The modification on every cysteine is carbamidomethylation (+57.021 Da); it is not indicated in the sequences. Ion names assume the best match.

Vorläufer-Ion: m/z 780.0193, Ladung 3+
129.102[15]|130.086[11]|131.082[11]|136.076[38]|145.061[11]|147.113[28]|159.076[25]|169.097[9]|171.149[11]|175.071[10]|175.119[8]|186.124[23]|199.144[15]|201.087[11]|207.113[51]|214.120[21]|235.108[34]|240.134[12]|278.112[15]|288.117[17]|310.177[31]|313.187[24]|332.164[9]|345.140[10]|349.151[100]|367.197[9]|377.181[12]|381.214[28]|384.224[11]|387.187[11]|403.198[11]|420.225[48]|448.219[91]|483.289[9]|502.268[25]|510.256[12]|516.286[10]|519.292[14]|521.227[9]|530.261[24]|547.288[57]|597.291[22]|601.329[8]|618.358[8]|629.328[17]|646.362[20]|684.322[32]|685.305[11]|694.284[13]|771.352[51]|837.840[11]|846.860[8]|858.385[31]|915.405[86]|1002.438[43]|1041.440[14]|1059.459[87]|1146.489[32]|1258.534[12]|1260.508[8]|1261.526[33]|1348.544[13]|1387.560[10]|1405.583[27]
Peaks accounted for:
mz,ion
129.102,y1-H2O
130.086,y1-NH3
131.082,int. SA-CO
136.076,Y immonium
145.061,int. GS
147.113,y1
159.076,int. SA
171.149,int. VV-CO
175.071,int. SS
186.124,int. NV-CO
199.144,int. VV
201.087,int. AE
207.113,a2
214.120,int. NV
235.108,b2
278.112,int. YN
288.117,int. SAE
310.177,y2
313.187,int. NVV
345.140,int. SAEG
349.151,b3
377.181,int. YNV
381.214,y3
387.187,int. VSAE
420.225,a4
448.219,b4
510.256,y4
519.292,a5
521.227,y11-H2O++
530.261,b5-NH3
547.288,b5
597.291,y5
618.358,a6
629.328,b6-NH3
646.362,b6
684.322,y6
694.284,y15-H2O++
771.352,y7
837.840,y18-H2O++
858.385,y8
915.405,y9
1002.438,y10
1041.440,y11-H2O
1059.459,y11
1146.489,y12
1261.526,y13
1348.544,y14
1387.560,y15-H2O
1405.583,y15
Possible peptides: {"AYNVVVSAEGSN[Deamidated]SGSGSSSSEAYK": "strong, 85%", "AYNVVVSAEGSNSGSGSSSSEAYK selected as M+1": "very weak, 15%"}
Modifications: deamidation on N12
Molecular formula: C96H148N26O42
Precursor mass error: +5.0 ppm
Order taken from the database: A1-Y2, S7-E9

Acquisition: The material is from Arabidopsis thaliana. The study maps the protein composition of thylakoid membrane domains (grana, grana margins or connecting domain, curvature, stroma lamellae) in Arabidopsis. Thylakoids were fractionated by digitonin solubilisation and differential centrifugation, and fractions were analysed by shotgun proteomics. The two runs here are a grana and a stroma lamellae fraction. Sample conditions: strain: Col-0; genotype: wild type; material: thylakoid stroma lamellae fraction. Digest: trypsin. The fragmentation method was HCD, and the measurements were made on Q Exactive.